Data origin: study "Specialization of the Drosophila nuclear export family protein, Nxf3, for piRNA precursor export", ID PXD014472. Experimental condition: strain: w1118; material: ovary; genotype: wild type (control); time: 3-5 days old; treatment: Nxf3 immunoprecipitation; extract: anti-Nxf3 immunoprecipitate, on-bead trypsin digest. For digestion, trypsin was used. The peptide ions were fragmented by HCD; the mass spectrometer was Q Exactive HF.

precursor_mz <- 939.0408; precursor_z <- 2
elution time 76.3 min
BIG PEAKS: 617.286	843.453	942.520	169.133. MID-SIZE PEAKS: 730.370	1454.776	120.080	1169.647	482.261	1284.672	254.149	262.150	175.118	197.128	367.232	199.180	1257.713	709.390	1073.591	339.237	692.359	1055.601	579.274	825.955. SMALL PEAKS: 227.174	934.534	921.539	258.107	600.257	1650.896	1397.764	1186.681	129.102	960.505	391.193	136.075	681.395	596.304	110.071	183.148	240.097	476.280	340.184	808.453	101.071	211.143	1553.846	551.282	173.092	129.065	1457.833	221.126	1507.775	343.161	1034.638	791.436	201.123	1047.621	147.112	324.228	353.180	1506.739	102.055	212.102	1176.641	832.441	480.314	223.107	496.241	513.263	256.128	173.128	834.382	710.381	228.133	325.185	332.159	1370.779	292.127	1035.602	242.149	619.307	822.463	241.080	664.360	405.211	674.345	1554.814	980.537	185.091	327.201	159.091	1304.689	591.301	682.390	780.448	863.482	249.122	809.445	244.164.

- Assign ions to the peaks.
  * 617.286 = y(5)+
* 843.453 = y(7)+
* 942.520 = y(8)+
* 169.133 = internal PV-CO
* 730.370 = y(6)+
* 1454.776 = y(13)+
* 1169.647 = y(10)+
* 482.261 = internal PVGLD
* 1284.672 = y(11)+
* 254.149 = internal PVG
* 262.150 = y(2)+
* 175.118 = y(1)+
* 197.128 = internal PV
* 367.232 = internal LPVG
* 199.180 = a(2)+
* 1055.601 = y(9)+
* 825.955 = y(15)++
* 227.174 = b(2)+
* 600.257 = y(5)-NH3+
* 1650.896 = y(15)+
* 1397.764 = y(12)+
* 391.193 = y(3)+
* 596.304 = internal PVGLDN
* 183.148 = internal LP-CO
* 340.184 = internal IPE
* 211.143 = internal LP
* 1553.846 = y(14)+
* 343.161 = internal LDN
* 324.228 = b(3)+
* 102.055 = E immonium
* 480.314 = b(5)+
* 228.133 = internal NL
* 822.463 = b(8)+
* 327.201 = internal NLV

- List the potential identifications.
  LLPVGLDNLVLIPEESR
Estimated probability: 0.99
Probable co-eluting peptide: TATFSIAILQQIDTSIR (2+), giving b(2)+ 173.092, y(4)+ 476.280, b(7)+ 692.359, y(8)+ 960.505, y(9)+ 1073.591, y(10)+ 1186.681, y(11)+ 1257.713, y(13)+ 1457.833